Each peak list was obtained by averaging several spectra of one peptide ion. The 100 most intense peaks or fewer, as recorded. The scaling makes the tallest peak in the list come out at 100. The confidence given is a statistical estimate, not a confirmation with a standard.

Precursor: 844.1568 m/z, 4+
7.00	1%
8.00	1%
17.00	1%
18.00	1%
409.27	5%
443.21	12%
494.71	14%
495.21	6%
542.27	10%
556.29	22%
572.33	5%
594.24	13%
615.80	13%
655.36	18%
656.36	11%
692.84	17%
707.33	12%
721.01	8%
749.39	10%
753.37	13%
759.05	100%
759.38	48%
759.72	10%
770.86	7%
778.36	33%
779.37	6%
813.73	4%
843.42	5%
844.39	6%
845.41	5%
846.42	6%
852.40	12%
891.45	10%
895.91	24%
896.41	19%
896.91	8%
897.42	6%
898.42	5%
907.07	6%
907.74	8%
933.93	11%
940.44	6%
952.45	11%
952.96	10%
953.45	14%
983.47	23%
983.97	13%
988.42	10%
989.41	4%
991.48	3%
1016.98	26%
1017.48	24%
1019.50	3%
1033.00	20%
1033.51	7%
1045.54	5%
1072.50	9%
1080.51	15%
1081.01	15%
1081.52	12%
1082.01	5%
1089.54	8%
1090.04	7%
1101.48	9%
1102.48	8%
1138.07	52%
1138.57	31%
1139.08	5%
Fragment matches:
y7	953.45
y12^2	770.86
y13^2 +Y	852.40
y14^2 +S	895.91
y15^2 +L	952.45
y18^2 +QGA	1080.51
y23^3	907.07
b4	443.21
b5 +I	556.29
b6 +V	655.36
b10	1101.48
b6 13C	656.36
y14^2 13C	896.41
y14^2 13C2	896.91
y14^2 13C3	897.42
y15^2 13C	952.96
y18^2 13C	1081.01
y18^2 13C2	1081.52
y18^2 13C3	1082.01
b10 13C	1102.48
Suggested sequence: LEEAIVGC(cam)DNIQGALSYC(cam)INLSHQYVNHR, high, 90%
Calculated monoisotopic mass: 3372.5979 Da
Matched intensity: 27%
Bonds covered: 10 of 28
Stretches of unproven order: L1-A4, G7-N10, Q12-A14, C18-S22, H23-R29

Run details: Material from Zea mays was analysed. MS2 fragmentation method: CID.